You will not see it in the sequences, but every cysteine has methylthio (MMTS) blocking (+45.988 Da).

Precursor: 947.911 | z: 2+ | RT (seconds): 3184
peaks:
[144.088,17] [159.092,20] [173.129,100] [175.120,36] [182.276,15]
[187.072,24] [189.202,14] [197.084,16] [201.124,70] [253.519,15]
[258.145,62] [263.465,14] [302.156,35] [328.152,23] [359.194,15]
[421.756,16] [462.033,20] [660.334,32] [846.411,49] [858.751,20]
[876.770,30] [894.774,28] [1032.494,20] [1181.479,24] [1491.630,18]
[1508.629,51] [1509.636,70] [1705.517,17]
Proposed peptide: SLGEPTECWWEEINR, confident
Calculated mass: 1893.8026 Da
Share of listed intensity explained: 67%
Bonds covered: 8 of 14
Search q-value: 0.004
Species: Mus musculus
Cleavage: one end was not made by the enzyme
Residues whose order the peaks leave open: S1-L2, P5-E7, E11-N14
Fragment ions: 159.092: imm. W, 173.129: a2, 175.120: y1, 187.072: internal GE, 201.124: b2, 258.145: b3, 328.152: internal EPT, 660.334: y5, 846.411: y6, 1032.494: y7, 1181.479: y8, 1508.629: y11, 1509.636: y11 M+1

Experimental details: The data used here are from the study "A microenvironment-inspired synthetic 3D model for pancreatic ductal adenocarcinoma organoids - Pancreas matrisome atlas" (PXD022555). Organism: Mus musculus. Sample details: strain: C57BL/6; material: pancreas; health: normal; extract: extracellular matrix proteins. The protein sample was treated with trypsin for digestion. The mass spectrometer was Q Exactive HF-X.